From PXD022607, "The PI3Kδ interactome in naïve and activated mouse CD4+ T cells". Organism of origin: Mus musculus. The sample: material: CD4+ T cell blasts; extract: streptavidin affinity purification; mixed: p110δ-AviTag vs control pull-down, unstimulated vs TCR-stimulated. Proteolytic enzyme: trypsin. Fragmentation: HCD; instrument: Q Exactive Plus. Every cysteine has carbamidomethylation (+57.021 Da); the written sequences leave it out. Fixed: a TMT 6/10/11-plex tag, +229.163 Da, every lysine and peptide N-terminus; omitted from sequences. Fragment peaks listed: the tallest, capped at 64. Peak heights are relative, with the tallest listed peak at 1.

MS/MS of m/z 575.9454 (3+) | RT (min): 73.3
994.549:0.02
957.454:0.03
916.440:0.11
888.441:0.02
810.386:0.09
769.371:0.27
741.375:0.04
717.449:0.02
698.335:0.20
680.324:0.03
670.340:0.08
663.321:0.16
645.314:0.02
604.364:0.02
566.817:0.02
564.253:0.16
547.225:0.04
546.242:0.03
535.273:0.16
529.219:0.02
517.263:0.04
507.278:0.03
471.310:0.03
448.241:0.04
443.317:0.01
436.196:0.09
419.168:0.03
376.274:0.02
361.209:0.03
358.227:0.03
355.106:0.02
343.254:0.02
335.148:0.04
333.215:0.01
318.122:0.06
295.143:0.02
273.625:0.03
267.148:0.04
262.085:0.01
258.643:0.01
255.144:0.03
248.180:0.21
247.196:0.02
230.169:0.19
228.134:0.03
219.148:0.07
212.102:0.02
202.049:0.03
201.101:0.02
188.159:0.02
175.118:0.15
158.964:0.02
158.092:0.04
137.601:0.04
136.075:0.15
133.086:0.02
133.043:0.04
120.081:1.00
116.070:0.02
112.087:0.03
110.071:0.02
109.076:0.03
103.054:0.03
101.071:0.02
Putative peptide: MSSYAFFVQTCR (confidence 99%)
Mods: only the fixed ones
Bond coverage: 11 of 11
Order not shown by the fragments: none
Assignments:
  175.118 y1 +R
  335.148 y2 +C
  436.196 y3 +T
  564.253 y4 +Q
  663.321 y5 +V
  810.386 y6 +F
  957.454 y7 +F
  361.209 b1 +M
  448.241 b2 +S
  535.273 b3 +S
  698.335 b4 +Y
  769.371 b5 +A
  916.440 b6 +F
  158.092 y1-NH3
  318.122 y2-NH3
  419.168 y3-NH3
  546.242 y4-H2O
  547.225 y4-NH3
  273.625 y4-H2O++
  645.314 y5-H2O
  517.263 b3-H2O
  680.324 b4-H2O
  333.215 a1
  507.278 a3
  670.340 a4
  741.375 a5
  888.441 a6
  228.134 VQ internal
  262.085 TC internal
  267.148 FF-CO internal
  295.143 FF internal
  101.071 immonium Q
  112.087 immonium R-NH3
  120.081 immonium F
  133.043 immonium C(cam)
  136.075 immonium Y
  230.169 whole tag